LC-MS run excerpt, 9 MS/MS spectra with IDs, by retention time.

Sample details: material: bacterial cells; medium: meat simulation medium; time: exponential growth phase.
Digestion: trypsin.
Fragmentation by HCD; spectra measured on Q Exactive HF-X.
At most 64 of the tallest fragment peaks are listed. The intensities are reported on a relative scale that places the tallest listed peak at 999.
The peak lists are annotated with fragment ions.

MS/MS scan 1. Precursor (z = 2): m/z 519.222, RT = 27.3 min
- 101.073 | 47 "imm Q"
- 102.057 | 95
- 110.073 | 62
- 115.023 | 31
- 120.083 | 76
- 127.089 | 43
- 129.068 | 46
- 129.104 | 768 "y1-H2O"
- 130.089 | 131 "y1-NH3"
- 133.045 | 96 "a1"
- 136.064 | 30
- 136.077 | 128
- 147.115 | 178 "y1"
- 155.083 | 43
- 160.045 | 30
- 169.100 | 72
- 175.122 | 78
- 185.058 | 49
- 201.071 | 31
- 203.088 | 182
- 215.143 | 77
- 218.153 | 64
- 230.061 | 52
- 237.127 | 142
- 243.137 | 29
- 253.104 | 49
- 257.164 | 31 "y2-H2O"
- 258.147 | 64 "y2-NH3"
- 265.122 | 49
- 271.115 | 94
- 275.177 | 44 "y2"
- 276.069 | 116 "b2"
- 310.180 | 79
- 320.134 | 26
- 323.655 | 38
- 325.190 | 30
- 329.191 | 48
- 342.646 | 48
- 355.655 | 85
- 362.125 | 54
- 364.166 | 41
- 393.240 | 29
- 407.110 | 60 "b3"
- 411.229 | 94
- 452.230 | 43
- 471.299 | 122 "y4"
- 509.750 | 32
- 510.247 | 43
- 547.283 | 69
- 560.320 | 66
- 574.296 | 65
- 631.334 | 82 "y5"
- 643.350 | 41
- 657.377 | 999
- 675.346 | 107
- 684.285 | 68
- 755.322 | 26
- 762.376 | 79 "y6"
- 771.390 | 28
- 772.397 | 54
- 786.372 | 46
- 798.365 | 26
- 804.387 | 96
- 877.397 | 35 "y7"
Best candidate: C[Carbamidomethyl]DMC[Carbamidomethyl]PVQK
ID confidence: high
Modifications: carbamidomethylation on C1 and carbamidomethylation on C4
Intensity explained: 32%

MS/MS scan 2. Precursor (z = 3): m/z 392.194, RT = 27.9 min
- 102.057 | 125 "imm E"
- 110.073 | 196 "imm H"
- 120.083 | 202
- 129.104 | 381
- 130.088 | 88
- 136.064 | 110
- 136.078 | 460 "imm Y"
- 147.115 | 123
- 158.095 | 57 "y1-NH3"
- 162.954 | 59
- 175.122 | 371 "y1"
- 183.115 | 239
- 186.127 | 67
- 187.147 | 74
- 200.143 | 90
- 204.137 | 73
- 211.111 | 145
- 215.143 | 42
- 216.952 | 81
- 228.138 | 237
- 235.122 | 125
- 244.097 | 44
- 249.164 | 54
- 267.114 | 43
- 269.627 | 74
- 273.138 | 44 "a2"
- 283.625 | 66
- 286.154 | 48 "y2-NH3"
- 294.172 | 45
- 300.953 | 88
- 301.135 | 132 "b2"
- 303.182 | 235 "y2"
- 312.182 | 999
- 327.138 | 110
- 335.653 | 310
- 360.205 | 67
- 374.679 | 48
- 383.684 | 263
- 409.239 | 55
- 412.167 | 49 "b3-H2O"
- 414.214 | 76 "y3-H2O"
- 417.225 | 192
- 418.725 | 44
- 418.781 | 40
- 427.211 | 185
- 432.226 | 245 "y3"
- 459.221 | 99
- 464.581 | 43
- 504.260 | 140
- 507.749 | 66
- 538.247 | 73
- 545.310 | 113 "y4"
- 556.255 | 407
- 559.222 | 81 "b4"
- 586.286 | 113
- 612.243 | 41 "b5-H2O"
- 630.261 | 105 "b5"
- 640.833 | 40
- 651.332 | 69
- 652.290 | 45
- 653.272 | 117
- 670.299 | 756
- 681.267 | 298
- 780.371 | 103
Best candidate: HYEEALEQR
ID confidence: high
Modifications: none
Intensity explained: 25%
Probably mixed in: YPHEFSGGQR [z=3] - y3 360.21, y4 417.23, y5 504.26, y6 651.33, y7 780.37

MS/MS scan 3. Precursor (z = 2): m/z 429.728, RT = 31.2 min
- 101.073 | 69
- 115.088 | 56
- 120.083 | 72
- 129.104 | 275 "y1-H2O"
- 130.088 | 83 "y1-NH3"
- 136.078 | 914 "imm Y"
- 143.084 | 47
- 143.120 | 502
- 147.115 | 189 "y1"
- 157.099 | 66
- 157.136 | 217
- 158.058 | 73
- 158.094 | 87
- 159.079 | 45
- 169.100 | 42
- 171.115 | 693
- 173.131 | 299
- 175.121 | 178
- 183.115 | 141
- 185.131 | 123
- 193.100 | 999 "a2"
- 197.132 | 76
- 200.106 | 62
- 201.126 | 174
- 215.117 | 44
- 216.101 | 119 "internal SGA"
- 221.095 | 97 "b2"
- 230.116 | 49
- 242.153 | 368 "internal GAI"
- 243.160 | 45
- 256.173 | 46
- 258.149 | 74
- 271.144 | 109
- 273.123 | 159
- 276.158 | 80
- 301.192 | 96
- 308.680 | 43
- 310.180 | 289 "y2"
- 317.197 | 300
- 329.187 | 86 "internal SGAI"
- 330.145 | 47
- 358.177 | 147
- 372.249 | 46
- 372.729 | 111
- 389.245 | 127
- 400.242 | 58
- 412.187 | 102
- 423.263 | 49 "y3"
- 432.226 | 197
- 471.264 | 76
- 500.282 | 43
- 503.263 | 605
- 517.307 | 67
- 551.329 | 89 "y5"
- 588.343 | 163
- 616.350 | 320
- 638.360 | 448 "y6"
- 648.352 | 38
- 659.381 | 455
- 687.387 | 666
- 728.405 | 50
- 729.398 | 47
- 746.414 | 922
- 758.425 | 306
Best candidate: GYSGAIYK
ID confidence: high
Modifications: none
Intensity explained: 32%

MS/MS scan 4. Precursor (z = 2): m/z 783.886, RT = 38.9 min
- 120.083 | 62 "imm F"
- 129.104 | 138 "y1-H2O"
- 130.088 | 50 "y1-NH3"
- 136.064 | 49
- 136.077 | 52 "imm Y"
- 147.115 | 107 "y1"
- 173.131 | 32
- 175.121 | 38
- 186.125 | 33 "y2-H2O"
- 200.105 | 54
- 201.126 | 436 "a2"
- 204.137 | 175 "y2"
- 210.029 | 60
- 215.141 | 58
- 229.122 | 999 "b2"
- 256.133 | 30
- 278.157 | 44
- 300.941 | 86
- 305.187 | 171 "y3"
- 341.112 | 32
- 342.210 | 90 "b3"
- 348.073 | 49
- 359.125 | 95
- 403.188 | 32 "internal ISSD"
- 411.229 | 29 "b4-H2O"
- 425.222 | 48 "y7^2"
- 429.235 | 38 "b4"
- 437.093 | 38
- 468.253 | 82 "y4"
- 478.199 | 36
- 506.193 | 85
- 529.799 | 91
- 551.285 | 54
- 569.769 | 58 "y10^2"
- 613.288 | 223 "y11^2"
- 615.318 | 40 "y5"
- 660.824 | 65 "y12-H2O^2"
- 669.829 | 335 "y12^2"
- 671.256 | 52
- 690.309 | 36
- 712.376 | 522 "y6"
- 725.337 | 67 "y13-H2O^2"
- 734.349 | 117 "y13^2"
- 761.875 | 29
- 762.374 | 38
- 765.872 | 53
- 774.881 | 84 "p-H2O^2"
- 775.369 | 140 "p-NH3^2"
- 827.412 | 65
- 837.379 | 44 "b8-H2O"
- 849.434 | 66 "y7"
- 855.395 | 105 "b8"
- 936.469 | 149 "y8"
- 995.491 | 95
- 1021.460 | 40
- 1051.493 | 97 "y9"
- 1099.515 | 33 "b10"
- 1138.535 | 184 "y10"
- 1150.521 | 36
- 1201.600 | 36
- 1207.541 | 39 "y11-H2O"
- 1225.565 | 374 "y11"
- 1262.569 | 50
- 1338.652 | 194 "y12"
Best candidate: VEISSDSHPFYTGK
ID confidence: high
Modifications: none
Intensity explained: 79%

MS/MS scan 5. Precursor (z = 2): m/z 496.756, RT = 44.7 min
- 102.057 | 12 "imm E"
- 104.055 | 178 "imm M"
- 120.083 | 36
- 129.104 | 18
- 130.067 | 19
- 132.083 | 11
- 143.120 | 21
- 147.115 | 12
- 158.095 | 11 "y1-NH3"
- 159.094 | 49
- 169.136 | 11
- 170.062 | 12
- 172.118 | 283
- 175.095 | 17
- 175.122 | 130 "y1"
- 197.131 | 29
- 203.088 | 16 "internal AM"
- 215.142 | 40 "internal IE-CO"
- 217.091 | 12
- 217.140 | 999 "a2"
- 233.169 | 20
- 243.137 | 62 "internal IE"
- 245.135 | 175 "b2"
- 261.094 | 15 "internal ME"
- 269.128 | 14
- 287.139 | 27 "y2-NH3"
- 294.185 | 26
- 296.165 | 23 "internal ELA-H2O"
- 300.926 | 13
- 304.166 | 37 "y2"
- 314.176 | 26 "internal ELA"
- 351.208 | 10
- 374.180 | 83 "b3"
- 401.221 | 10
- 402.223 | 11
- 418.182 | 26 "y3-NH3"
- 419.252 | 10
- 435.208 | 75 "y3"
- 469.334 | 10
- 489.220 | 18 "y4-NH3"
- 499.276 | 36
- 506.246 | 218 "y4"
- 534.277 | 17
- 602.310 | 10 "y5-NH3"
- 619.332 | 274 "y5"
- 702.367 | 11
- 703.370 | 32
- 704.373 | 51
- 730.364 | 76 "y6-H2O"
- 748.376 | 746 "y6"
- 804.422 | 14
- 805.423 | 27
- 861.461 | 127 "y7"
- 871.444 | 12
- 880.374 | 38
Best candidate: MIELAMER
ID confidence: high
Modifications: none
Intensity explained: 79%

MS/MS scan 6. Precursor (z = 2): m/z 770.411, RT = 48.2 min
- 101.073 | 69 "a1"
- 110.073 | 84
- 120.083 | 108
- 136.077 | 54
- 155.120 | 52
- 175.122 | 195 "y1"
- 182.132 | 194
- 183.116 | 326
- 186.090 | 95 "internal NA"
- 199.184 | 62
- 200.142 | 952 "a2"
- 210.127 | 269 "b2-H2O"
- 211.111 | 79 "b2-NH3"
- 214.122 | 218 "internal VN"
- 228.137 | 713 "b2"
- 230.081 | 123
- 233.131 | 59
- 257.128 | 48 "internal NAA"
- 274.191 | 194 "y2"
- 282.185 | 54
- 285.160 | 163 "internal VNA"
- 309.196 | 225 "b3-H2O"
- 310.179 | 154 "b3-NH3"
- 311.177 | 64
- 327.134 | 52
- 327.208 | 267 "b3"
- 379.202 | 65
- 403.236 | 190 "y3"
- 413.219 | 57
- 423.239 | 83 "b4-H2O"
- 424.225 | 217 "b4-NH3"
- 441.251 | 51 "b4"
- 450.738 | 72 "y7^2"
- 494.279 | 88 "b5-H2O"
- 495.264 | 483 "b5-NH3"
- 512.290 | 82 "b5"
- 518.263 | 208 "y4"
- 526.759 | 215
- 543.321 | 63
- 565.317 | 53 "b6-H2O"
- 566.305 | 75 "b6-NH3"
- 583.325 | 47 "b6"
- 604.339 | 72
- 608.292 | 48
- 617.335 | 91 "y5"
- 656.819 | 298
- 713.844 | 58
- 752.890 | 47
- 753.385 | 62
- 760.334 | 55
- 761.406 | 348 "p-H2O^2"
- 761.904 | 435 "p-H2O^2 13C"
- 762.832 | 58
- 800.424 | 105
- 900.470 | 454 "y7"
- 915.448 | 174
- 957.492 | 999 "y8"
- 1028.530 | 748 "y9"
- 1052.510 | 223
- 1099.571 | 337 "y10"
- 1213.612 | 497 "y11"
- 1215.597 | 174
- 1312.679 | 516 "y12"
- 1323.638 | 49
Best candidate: QVVNAAGPWVDEVR
ID confidence: high
Modifications: none
Intensity explained: 76%

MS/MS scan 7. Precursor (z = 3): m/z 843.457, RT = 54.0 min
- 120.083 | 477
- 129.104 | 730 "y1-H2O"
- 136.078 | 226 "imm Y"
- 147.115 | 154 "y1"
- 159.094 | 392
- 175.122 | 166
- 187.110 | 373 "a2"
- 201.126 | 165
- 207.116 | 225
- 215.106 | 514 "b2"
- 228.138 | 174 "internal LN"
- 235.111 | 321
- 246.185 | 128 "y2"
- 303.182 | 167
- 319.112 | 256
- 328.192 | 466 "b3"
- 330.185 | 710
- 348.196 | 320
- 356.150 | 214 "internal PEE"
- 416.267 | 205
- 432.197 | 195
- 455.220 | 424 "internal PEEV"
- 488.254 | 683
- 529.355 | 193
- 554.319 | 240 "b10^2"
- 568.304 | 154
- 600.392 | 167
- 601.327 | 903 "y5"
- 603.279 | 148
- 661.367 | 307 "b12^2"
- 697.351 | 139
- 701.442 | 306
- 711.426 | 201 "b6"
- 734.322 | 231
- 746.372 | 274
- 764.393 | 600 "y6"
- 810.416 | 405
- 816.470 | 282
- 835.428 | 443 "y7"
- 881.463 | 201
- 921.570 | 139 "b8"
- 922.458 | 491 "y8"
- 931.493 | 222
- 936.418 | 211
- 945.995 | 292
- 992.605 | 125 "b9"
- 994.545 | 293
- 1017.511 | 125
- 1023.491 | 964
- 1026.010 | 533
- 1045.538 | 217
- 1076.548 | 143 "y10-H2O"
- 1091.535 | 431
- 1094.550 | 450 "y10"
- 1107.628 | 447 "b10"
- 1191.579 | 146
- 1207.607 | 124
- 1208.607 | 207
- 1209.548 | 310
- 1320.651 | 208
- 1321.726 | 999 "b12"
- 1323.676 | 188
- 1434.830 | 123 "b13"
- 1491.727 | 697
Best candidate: DVILNRPIADVDIATSAYPEEVK
ID confidence: high
Modifications: none
Intensity explained: 43%
Probably mixed in: FSLMC[Carbamidomethyl]SAIKPADYNDDTALLQR [z=3] - y1 175.12, b2 235.11, y2 303.18, b3 348.20, y3 416.27, y4 529.36, y5 600.39, y6 701.44, y7 816.47, y8 931.49, y9 1045.54, y10 1208.61, y13 1491.73

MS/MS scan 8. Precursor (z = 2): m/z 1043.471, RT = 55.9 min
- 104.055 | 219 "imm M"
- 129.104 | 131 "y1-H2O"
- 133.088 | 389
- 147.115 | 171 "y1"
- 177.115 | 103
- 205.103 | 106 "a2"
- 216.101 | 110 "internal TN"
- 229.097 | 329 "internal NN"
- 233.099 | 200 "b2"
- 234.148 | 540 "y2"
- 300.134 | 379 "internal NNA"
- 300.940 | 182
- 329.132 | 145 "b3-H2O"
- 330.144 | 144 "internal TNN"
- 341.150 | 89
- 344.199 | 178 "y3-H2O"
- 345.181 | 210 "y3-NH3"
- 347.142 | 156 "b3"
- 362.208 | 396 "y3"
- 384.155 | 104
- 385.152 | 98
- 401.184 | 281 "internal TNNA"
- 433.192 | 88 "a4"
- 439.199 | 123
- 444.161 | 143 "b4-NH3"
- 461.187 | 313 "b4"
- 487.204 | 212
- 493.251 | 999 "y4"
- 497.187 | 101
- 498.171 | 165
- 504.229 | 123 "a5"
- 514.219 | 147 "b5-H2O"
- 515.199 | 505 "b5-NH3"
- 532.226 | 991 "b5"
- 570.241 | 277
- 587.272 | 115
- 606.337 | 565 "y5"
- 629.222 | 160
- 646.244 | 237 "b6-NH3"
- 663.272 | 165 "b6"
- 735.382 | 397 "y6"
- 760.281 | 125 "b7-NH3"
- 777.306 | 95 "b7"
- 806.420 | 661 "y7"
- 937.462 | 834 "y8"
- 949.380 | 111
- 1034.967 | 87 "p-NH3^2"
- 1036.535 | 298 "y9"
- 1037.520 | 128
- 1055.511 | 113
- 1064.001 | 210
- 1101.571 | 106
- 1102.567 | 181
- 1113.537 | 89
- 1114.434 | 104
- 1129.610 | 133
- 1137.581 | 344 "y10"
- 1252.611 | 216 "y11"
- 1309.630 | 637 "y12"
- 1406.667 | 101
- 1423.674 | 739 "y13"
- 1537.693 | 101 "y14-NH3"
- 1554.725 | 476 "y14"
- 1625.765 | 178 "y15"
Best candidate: MTNNAMNGDTVMAEIMQSK
ID confidence: high
Modifications: none
Intensity explained: 80%

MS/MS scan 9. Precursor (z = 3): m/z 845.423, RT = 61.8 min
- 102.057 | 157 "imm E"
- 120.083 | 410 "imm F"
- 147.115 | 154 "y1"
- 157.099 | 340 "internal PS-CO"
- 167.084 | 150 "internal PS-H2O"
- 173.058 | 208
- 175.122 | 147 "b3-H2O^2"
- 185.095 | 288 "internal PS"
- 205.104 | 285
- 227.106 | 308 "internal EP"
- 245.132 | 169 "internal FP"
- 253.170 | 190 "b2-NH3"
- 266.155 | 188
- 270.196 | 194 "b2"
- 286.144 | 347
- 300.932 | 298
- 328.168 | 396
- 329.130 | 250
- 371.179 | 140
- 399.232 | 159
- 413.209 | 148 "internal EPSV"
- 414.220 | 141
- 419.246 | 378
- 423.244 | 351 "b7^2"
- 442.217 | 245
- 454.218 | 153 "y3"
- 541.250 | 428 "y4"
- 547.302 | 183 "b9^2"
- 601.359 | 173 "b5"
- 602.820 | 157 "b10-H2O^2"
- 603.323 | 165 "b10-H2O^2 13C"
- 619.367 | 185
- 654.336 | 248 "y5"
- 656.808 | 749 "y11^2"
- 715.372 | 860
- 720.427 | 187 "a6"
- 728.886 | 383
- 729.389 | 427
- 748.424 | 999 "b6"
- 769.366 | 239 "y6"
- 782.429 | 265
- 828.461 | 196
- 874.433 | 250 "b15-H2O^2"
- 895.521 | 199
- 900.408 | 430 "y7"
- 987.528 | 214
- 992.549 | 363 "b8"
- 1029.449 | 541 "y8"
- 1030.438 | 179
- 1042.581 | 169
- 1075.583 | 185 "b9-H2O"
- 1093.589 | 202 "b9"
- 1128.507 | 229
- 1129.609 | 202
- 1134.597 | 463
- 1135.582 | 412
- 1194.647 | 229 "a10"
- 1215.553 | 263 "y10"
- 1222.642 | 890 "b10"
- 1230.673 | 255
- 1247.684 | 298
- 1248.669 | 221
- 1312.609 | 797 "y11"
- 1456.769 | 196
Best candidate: LRPSFFPFTEPSVEMDISC[Carbamidomethyl]FK
ID confidence: high
Modifications: carbamidomethylation on C19
Intensity explained: 56%